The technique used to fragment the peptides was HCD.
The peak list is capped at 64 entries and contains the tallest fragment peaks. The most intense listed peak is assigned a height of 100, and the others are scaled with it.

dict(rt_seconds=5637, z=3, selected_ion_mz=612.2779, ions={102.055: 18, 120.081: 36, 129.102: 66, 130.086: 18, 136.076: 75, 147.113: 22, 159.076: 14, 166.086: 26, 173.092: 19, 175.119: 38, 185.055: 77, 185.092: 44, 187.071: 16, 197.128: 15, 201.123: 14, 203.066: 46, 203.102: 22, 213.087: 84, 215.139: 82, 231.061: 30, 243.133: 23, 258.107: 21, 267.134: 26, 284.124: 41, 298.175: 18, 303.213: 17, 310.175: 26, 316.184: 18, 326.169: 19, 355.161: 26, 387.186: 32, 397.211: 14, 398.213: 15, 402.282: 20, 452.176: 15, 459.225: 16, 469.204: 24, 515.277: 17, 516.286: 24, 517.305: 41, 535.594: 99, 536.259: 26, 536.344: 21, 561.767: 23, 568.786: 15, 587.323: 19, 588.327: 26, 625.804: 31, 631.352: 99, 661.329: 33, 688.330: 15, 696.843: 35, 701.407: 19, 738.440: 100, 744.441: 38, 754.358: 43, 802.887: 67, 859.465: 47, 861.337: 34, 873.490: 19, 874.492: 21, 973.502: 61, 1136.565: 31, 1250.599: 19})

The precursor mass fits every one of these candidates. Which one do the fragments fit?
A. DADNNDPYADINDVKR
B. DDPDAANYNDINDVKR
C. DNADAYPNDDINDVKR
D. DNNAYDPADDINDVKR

B; DDPDAANYNDINDVKR. A count of matched b and y ions gives 9 for A, 18 for B, 9 for C and 9 for D.

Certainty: 99%
What each peak is: [(631.352, "y5"), (535.594, "y14+++"), (136.076, "Y immonium"), (802.887, "y14++"), (973.502, "y8"), (859.465, "y7"), (203.066, "a2"), (754.358, "y13++"), (517.305, "y4"), (284.124, "internal PDA"), (744.441, "y6"), (175.119, "y1"), (696.843, "y12++"), (661.329, "y11++"), (1136.565, "y9"), (625.804, "y10++"), (231.061, "b2"), (355.161, "internal PDAA"), (469.204, "internal PDAAN"), (258.107, "internal DAA"), (402.282, "y3"), (1250.599, "y10"), (316.184, "y5++"), (303.213, "y2"), (688.330, "y12-NH3++"), (568.786, "y9++")]